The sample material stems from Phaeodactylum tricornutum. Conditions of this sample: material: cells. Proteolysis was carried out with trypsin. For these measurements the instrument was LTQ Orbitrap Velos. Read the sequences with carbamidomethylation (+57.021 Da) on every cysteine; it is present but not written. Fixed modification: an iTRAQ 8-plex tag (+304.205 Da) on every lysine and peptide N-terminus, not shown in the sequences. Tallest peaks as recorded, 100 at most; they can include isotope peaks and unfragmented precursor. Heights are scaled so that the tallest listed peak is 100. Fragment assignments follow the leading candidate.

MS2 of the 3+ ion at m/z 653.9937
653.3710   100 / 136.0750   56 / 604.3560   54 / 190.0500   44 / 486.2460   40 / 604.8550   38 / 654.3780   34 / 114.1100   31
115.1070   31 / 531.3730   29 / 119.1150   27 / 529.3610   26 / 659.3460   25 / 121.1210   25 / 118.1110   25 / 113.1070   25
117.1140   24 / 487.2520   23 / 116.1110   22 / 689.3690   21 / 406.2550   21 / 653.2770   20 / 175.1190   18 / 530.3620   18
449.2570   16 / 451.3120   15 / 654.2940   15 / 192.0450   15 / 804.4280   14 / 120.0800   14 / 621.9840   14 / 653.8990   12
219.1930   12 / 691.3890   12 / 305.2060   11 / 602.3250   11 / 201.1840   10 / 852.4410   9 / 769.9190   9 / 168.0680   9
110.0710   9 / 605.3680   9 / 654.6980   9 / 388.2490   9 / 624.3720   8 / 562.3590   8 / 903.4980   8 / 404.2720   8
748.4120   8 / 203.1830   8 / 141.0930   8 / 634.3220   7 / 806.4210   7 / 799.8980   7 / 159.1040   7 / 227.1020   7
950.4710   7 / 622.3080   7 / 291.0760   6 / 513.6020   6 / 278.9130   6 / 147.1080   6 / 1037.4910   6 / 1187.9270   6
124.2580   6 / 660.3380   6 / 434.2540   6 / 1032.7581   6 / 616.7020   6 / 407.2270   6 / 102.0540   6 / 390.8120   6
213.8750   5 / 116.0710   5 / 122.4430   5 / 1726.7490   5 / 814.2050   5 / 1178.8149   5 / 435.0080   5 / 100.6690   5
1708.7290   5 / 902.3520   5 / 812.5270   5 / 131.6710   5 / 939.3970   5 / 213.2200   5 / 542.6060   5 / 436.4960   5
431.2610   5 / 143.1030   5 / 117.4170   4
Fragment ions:
- imm. E, 102.0540
- tag reporter, 113.1070
- tag reporter, 114.1100
- tag reporter, 115.1070
- tag reporter, 116.1110
- tag reporter, 117.1140
- tag reporter, 118.1110
- tag reporter, 119.1150
- tag reporter, 121.1210
- imm. Y, 136.0750
- y1, 175.1190
- b1, 406.2550
- y6, 602.3250
- a3, 604.3560
- y7, 659.3460
- b4, 689.3690
- y8, 806.4210
- b5, 852.4410
- y10, 950.4710
- y11, 1037.4910
Ranking:
- TPEGYASGSFGPTTAGR	0.99
Mods: only the fixed ones
Chemical formula: C78[13C]7H130N23[15N]O29
Theoretical neutral mass: 1958.9641 Da
Cleavages seen: 9 of 16
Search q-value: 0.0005
Stretches of unproven order: P2-G4, G8-S9, P12-G16